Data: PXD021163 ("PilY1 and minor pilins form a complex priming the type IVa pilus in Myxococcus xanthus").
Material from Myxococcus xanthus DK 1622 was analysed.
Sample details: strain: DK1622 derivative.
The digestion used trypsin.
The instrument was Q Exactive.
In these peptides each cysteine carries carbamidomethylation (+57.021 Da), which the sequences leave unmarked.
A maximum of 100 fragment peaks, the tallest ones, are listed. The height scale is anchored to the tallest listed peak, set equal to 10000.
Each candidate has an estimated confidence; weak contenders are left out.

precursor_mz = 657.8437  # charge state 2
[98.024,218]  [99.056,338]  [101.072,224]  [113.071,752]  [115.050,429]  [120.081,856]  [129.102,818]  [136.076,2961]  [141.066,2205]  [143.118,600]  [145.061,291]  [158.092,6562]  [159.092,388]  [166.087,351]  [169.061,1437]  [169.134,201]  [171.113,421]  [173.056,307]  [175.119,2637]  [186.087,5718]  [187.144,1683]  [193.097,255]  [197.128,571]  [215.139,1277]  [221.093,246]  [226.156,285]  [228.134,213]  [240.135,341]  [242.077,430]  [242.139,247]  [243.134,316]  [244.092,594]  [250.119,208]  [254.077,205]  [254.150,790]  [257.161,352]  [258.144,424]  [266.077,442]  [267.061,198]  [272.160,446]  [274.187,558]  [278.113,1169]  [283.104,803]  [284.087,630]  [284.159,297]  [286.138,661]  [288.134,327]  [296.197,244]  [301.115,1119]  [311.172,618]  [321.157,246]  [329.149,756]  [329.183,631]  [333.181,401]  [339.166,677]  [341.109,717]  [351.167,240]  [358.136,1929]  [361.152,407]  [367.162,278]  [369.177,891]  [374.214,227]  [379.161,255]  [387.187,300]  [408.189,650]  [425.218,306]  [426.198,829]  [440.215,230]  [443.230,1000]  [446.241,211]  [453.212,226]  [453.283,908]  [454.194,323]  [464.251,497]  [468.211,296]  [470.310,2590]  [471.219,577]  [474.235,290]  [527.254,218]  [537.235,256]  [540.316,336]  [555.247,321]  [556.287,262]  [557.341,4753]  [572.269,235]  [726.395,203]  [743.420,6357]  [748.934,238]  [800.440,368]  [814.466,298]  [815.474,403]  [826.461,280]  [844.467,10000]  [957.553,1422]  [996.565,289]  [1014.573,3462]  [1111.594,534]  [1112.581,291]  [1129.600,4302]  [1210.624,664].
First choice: NADGLTWSPVVR - 99%
Mods: none | Precursor error: +0.0 ppm | Share of listed intensity explained: 72% | Cleavages seen: 9 of 11 | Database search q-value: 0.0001 | Source protein: Lipoprotein (MXAN_1342, Q1DCM4) | Measured neutral mass: 1313.673 Da
Labelled peaks:
175.119: y1
274.187: y2
470.310: y4
557.341: y5
743.420: y6
844.467: y7
957.553: y8
1014.573: y9
1129.600: y10
186.087: b2
301.115: b3
358.136: b4
471.219: b5
572.269: b6
257.161: y2-NH3
453.283: y4-NH3
540.316: y5-NH3
726.395: y6-NH3
826.461: y7-H2O
996.565: y9-H2O
1111.594: y10-H2O
1112.581: y10-NH3
169.061: b2-NH3
283.104: b3-H2O
284.087: b3-NH3
341.109: b4-NH3
453.212: b5-H2O
454.194: b5-NH3
555.247: b6-NH3
158.092: a2
143.118: int GL-CO
145.061: int DG-CO
169.134: int PV-CO
171.113: int GL
173.056: int DG
187.144: int LT-CO
197.128: int PV
215.139: int LT
244.092: int ADG
254.150: int GLT-H2O
272.160: int GLT
284.159: int SPV
286.138: int DGL
288.134: int TW
296.197: int PVV
387.187: int DGLT
159.092: immonium W